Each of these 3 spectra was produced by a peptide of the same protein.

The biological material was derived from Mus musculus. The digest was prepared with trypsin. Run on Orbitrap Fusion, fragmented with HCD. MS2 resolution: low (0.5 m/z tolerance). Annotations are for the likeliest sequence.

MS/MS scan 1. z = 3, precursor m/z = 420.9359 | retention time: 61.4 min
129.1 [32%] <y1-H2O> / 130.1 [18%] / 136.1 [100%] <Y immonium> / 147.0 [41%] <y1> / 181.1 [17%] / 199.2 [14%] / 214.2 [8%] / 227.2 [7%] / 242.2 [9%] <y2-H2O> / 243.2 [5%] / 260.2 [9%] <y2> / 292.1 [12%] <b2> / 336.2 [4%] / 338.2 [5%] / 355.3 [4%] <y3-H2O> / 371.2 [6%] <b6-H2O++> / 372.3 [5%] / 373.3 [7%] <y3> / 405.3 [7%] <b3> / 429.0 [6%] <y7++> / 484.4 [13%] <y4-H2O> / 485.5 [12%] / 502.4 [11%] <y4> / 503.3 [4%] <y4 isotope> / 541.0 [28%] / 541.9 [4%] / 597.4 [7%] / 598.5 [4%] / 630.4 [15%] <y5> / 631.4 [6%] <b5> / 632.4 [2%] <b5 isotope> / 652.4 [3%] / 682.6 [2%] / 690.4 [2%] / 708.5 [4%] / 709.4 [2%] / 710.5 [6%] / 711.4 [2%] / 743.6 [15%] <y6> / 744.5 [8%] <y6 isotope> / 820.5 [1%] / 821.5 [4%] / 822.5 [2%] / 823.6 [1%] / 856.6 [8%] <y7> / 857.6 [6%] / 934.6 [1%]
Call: YQLLLKELLK (confident, 99%)

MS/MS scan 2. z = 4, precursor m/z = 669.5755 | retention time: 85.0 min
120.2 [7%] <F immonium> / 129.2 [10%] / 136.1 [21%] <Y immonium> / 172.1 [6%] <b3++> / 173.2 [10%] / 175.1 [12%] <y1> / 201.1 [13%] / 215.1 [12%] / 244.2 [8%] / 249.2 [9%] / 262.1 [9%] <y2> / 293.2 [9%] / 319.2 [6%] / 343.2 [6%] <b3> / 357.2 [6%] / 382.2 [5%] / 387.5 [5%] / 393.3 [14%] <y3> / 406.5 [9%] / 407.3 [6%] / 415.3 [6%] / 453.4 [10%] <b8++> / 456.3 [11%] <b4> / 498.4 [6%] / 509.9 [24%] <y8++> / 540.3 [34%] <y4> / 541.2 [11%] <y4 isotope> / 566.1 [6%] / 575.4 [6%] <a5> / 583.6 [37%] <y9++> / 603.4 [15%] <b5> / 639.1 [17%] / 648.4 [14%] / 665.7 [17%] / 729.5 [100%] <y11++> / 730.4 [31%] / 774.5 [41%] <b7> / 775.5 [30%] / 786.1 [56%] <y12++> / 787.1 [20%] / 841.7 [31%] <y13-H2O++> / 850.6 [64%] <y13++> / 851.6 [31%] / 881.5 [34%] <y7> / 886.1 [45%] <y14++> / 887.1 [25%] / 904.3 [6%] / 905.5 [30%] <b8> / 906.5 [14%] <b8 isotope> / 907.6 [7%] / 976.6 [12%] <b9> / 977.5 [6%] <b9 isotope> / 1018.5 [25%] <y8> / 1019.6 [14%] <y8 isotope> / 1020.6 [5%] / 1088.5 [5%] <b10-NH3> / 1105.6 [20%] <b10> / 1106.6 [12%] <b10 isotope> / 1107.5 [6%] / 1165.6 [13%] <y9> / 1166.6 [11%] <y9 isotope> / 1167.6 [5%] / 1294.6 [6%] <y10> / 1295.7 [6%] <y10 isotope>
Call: KDVLFGNMAEIYEFHNNIFMSR (confident, 99%)

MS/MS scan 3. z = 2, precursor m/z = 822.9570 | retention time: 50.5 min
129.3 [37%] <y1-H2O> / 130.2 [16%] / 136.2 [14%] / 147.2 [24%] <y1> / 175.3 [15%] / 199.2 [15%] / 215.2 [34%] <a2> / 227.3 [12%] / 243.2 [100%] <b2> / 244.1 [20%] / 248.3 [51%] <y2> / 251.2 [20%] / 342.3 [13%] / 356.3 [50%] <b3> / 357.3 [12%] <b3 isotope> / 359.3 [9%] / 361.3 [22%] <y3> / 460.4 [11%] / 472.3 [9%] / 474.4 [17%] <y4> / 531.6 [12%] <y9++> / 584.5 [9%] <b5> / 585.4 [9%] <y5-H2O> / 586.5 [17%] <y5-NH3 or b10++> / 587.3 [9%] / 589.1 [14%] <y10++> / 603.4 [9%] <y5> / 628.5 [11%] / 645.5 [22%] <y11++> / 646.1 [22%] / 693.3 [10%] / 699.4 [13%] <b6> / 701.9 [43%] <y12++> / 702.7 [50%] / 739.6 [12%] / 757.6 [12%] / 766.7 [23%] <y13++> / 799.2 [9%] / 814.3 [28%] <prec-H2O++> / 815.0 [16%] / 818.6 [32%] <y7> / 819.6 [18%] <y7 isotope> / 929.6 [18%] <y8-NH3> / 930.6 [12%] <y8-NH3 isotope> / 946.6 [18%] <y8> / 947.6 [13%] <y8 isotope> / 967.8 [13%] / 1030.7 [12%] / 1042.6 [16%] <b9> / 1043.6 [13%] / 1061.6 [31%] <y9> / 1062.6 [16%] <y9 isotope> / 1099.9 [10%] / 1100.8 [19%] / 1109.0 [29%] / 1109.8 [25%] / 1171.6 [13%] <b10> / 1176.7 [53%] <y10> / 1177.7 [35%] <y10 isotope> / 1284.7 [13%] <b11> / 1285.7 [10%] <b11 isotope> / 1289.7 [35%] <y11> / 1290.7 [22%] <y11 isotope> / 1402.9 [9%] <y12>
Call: LEILDDKSQELLTK (confident, 99%)

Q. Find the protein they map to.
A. Mcf.2 transforming sequence (Mcf2, Q8BLE2).

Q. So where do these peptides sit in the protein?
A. LEILDDKSQELLTK (364-377), KDVLFGNMAEIYEFHNNIFMSR (644-665), YQLLLKELLK (740-749).

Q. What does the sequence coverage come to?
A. 46 of 1031 residues covered (4%).